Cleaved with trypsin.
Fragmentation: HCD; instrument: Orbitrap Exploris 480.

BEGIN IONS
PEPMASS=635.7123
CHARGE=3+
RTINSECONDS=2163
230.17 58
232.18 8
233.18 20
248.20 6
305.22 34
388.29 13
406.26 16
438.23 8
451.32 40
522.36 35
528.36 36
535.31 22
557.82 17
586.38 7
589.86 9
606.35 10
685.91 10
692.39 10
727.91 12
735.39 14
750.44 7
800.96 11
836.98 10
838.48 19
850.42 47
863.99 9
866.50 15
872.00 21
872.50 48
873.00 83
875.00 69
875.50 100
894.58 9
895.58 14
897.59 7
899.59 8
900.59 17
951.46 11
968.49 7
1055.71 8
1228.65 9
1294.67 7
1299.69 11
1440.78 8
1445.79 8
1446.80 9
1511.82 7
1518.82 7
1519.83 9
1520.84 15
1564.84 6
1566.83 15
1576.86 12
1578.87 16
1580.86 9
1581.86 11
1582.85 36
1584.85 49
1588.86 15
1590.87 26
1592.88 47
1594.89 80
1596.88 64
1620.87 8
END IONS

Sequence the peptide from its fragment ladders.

The precursor at m/z 635.7123 with charge 3+ has a neutral mass of 1904.115 Da.

y-ion ladder, read starting at the C-terminus, from H2O plus a proton (19.018):
y1 451.32: +432.30 = K(+304.21)
y2 522.36: +71.04 = A
y4 1055.71: +533.35 = a gap, perhaps K(+304.21) + T
Delta mass, final y ion to intact peptide (MH+): 849.41 = a stretch that the mass alone does not identify

Start at 1.007 (a proton) and follow the b series from the N-terminus:
b1 406.26: +405.25 = T with the terminal +304.21
b2 535.31: +129.05 = E
b3 606.35: +71.04 = A
b4 735.39: +129.04 = E
b5 850.42: +115.03 = D
b6 951.46: +101.04 = T
Delta mass, final b ion to full peptide (MH+ minus water): 935.65 = a stretch that the mass alone does not identify

Between the cleavages of b 951.46 and y 522.36, by the precursor mass: 432.31 = K(+304.21)

(+304.21)-TEAEDTK(+304.21)AK(+304.21) matches; calculated mass 1904.104 Da.

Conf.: 99%
Assignments: 850.42 -> b5; 451.32 -> y1; 528.36 -> y4++; 522.36 -> y2; 305.22 -> tag ion; 535.31 -> b2; 406.26 -> b1; 735.39 -> b4; 727.91 -> b8++; 951.46 -> b6; 606.35 -> b3; 685.91 -> y7++; 692.39 -> b7++; 1055.71 -> y4; 750.44 -> y8++